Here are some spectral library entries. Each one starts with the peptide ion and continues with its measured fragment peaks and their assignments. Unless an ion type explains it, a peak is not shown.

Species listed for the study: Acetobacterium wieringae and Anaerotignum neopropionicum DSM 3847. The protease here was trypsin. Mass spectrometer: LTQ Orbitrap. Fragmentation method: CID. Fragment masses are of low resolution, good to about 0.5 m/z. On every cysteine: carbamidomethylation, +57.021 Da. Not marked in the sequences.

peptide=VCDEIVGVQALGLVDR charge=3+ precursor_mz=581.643
290.41	69	y2+
389.47	125	y3+
436.63	98	y8++ or b8++
502.48	171	y4+
536.16	688	b10++
559.36	999	y5+
592.79	145	b11++
617.09	117	b5+
621.53	98	b12++
672.45	113	y6+
678.18	258	b13++
716.29	265	b6+
727.32	439	b14++
743.58	142	y7+
773.23	104	b7+
872.63	92	b8+
1071.33	389	b10+
Estimated confidence: secure

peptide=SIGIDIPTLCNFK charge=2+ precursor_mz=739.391
371.22	33	b4+
568.29	58	y4+
571.30	25	a6+
599.37	121	b6+
639.26	51	y11++
678.33	26	b7-H2O+
730.45	58	prec-H2O++
782.35	22	y6+
797.43	19	b8+
861.36	20	y7-H2O+
879.44	999	y7+
992.68	107	y8+
1107.59	299	y9+
1277.71	77	y11+
1331.56	25	b12+
Estimated confidence: secure

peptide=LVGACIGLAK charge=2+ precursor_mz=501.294
185.13	119	a2+
388.33	64	y4+
444.81	52	y9++
483.29	33	b5-H2O+
614.47	27	b6+
661.39	81	y6+
789.41	999	y8+
888.53	22	y9+
Estimated confidence: secure